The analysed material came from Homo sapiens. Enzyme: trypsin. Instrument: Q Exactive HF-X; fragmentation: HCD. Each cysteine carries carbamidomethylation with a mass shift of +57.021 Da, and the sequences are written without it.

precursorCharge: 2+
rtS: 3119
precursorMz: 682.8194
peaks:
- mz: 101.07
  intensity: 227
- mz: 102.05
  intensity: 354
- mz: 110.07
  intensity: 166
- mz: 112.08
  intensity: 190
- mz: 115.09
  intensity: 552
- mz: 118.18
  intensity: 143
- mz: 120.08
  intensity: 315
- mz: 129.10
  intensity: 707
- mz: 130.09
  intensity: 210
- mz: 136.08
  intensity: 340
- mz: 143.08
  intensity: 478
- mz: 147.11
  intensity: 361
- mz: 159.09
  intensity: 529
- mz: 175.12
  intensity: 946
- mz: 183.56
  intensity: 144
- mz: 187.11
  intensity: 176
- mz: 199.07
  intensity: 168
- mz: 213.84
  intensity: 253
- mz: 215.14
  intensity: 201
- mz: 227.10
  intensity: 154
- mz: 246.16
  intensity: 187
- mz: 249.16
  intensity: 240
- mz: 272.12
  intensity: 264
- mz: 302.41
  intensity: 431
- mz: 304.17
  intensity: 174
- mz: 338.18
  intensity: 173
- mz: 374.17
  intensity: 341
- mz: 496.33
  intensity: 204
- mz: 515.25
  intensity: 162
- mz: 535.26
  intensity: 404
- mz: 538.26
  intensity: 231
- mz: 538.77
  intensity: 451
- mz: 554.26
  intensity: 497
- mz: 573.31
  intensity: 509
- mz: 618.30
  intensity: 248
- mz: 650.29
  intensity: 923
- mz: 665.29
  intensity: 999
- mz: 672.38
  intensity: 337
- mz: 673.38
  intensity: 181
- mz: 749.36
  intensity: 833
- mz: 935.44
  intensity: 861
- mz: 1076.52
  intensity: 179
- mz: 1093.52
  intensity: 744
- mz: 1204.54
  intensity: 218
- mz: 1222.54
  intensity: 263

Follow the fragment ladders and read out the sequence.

Since the precursor at m/z 682.8194 has charge 2+, its neutral mass is 1363.624 Da.

y ladder as read from the C-terminus, with water plus a proton (19.018) as the base:
y1 175.12: +156.10 = R
y2 246.16: +71.04 = A
y ion 535.26: +289.10 = residues left unassigned
y ion 650.29: +115.03 = D
y ion 749.36: +99.07 = V
y ion 935.44: +186.08 = W
y ion 1093.52: +158.08 = perhaps A + S, or G + T (order unknown)
Difference between MH+ and the last y ion: 271.11 = perhaps D + R (order unknown)

b ladder as read from the N-terminus, with a proton (1.007) as the base:
b2 143.08: +142.07 = perhaps A + A
b3 272.12: +129.04 = E

That gives <gap 142.07>E<gap 158.08>WVD<gap 289.10>AR; these steps do not settle the rest.

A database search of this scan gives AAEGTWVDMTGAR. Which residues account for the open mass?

- AA: calculated 142.074, observed 142.07
- GT: calculated 158.069, observed 158.08
- MTG: calculated 289.110, observed 289.10
Peptide mass: 1363.619 Da (calculated).

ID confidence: confident, 99%
Fragment ions:
* 102.05 = imm(E)
* 115.09 = a2
* 143.08 = b2
* 159.09 = imm(W)
* 175.12 = y1
* 246.16 = y2
* 272.12 = b3
* 535.26 = y5
* 538.26 = y10-H2O^2+
* 650.29 = y6
* 749.36 = y7
* 935.44 = y8
* 1093.52 = y10
* 1204.54 = y11-H2O
* 1222.54 = y11